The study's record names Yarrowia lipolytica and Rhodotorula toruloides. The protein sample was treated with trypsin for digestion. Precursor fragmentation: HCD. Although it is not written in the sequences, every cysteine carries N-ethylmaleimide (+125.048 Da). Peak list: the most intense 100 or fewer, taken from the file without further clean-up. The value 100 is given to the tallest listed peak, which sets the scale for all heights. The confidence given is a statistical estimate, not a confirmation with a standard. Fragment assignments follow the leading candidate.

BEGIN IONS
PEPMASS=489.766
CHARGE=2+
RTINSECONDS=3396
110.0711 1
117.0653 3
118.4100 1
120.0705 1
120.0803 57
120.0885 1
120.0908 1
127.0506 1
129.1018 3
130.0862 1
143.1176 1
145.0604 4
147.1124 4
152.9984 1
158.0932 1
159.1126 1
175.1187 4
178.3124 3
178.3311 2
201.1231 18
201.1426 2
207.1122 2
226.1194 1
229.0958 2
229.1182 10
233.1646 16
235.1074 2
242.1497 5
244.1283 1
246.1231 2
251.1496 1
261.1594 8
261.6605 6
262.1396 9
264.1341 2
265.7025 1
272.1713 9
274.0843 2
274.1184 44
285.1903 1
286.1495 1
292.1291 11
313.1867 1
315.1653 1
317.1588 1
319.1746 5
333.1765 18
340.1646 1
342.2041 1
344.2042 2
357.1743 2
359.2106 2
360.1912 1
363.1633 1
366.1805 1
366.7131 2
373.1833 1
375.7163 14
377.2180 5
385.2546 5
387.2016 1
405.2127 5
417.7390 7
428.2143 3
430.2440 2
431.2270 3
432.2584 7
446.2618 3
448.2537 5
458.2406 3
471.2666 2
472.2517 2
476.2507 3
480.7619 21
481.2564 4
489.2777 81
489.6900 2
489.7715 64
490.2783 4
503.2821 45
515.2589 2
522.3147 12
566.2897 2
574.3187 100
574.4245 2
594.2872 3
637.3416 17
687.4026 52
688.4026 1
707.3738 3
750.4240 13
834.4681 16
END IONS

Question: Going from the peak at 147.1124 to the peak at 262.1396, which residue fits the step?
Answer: A gap of 115.0272 fits aspartate (D), residue mass 115.0269.

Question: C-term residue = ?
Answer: Lysine, K.

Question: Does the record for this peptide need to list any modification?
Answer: No modifications to list.

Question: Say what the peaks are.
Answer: y1 (147.1124), y2 (262.1396), y3 (333.1765), y4 (446.2618), y5 (503.2821), y6 (574.3187), y7 (687.4026), y7++ (344.2042), y8 (834.4681), y8++ (417.7390), b2 (145.0604), b3 (292.1291), b4 (405.2127), b5 (476.2507), y1-H2O (129.1018), y1-NH3 (130.0862), y2-H2O (244.1283), y3-H2O (315.1653), b2-H2O (127.0506), b3-H2O (274.1184), b4-H2O (387.2016), b5-H2O (458.2406), b6-H2O (515.2589), a2 (117.0653), a3 (264.1341), a4 (377.2180), a5 (448.2537), p-H2O++ (480.7619), p-NH3++ (481.2564), internal-SF-CO (207.1122), internal-FL-CO (233.1646), internal-SF (235.1074), internal-LAG (242.1497), internal-FL (261.1594), internal-AGIA (313.1867), internal-GIAD (357.1743), immonium F (120.0803), y7 isotope (688.4026)

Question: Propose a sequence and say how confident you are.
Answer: GSFLAGIADK - very high, 99%

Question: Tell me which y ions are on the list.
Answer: y1, y2, y3, y4, y5, y6, y7 and y8.

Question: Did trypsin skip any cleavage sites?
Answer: None were missed.

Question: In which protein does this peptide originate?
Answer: RHTO0S03e00496g1_1 (RHTO0S_03e00496g, A0A061AL49, Rhodotorula toruloides), residues 391 to 400 (not unique: other genes encoding it, 1).

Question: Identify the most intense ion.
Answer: Peak m/z 574.3187 -> y6: the last 6 residues (AGIADK), charge 1+.